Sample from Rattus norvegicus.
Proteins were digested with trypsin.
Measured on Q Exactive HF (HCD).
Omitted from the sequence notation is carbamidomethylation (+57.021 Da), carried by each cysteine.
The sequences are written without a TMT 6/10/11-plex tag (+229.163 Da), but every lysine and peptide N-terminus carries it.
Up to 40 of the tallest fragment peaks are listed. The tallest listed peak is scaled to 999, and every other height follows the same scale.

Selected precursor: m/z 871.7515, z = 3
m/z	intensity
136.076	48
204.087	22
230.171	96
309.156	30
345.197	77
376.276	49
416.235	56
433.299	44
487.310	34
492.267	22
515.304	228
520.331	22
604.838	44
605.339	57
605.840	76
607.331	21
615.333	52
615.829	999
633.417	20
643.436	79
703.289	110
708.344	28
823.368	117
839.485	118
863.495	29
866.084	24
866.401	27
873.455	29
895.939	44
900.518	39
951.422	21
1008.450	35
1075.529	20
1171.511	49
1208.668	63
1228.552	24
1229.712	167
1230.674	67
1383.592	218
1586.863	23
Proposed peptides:
1) DFSEDQGYPDPPNPCPLGK and a sodium ion in place of a proton (+21.982 Da), position not fixed by the fragments (90%)
Taxon: Rattus norvegicus | Observed mass: 2612.233 Da
Ions assigned:
y1: 376.28
y2: 433.30
y4: 643.44
y6: 900.52
y9: 1208.67
y9(2+): 604.84
y14(2+): 895.94
b1: 345.20
b2: 492.27
b4: 708.34
b5: 823.37
b6: 951.42
b7: 1008.45
b8: 1171.51
PPN internal: 309.16
imm Y: 136.08
tag ion: 230.17
y9(2+) 13C: 605.34
y9(2+) 13C2: 605.84